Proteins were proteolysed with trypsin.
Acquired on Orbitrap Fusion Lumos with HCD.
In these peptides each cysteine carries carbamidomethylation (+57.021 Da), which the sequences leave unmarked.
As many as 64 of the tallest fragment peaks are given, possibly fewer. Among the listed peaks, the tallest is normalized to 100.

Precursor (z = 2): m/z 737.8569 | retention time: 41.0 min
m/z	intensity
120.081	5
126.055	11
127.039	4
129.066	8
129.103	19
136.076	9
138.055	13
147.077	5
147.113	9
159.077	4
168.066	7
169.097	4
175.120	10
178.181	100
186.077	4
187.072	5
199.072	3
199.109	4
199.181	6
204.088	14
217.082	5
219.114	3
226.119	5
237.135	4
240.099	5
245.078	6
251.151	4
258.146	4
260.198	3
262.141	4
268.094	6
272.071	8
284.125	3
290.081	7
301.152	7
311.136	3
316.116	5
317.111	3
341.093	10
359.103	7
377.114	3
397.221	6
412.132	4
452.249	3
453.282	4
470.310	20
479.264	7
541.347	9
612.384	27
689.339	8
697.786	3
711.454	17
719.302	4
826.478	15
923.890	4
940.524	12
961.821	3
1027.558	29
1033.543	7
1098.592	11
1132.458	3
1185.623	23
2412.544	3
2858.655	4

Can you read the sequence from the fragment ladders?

The uncharged mass of the precursor at m/z 737.8569 (2+) is 1473.699 Da.

y-ion ladder, read starting at the C-terminus, from H2O plus a proton (19.018):
y1 175.120: +156.102 = R
y 470.310: +295.190 = unidentified residues
y 541.347: +71.037 = A
y 612.384: +71.037 = A
y 711.454: +99.070 = V
y 826.478: +115.024 = D
y 940.524: +114.046 = N
y 1027.558: +87.034 = S
y 1098.592: +71.034 = A
y 1185.623: +87.031 = S
Spacing between the final y ion and MH+: 289.08 = possibly C(+57.02) + E (order not shown)

Start at 1.007 (a proton) and follow the b series from the N-terminus:
b2 290.081: +289.074 = possibly C(+57.02) + E (order not shown)
b3 377.114: +87.033 = S

That gives [gap 289.074]SASNDVAA[gap 295.190]R; these steps do not settle the rest.

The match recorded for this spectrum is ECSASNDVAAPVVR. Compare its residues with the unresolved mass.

Gap 289.074 -> EC(+57.02) (289.073)
Gap 295.190 -> PVV (295.190)
Peptide mass: 1473.688 Da (calculated).

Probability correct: 99%
Fragment ions: 175.120 [y1] | 272.071 [b2-H2O] | 290.081 [b2] | 317.111 [internal-SND] | 359.103 [b3-H2O] | 377.114 [b3] | 453.282 [y4-NH3] | 470.310 [y4] | 541.347 [y5] | 612.384 [y6] | 711.454 [y7] | 826.478 [y8] | 940.524 [y9] | 1027.558 [y10] | 1098.592 [y11] | 1185.623 [y12]